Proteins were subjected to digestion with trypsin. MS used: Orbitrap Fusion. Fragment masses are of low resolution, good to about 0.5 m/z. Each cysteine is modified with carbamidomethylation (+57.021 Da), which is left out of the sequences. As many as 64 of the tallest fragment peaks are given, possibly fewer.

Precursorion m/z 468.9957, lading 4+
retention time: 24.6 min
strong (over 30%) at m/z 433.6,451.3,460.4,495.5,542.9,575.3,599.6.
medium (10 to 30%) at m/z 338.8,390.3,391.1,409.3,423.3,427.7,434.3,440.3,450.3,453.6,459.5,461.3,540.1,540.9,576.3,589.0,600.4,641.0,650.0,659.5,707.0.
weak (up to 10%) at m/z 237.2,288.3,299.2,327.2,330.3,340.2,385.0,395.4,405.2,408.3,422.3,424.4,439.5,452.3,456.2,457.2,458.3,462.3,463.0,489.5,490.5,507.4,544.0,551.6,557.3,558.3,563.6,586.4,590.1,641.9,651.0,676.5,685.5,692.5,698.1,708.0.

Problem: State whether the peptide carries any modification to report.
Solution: None to report.

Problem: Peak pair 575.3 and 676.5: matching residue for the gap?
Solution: The interval measures 101.2 and matches threonine (T), residue mass 101.0.

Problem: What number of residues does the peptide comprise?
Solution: Its length is 17 residues.

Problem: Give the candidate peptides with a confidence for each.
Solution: VHFTAEEKAAITNAWGK, probability 0.99

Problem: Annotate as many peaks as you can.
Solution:
m/z 237.2: b2
m/z 288.3: y5++
m/z 338.8: y6++ or b9+++
m/z 390.3: y3
m/z 433.6: b12+++
m/z 495.5: b14+++
m/z 507.4: b9++
m/z 542.9: b10++
m/z 575.3: y5
m/z 576.3: y5 M+1
m/z 599.6: b11++
m/z 641.0: b12-H2O++
m/z 650.0: b12++
m/z 659.5: y12++ or y6-NH3
m/z 676.5: y6
m/z 685.5: b6
m/z 707.0: b13++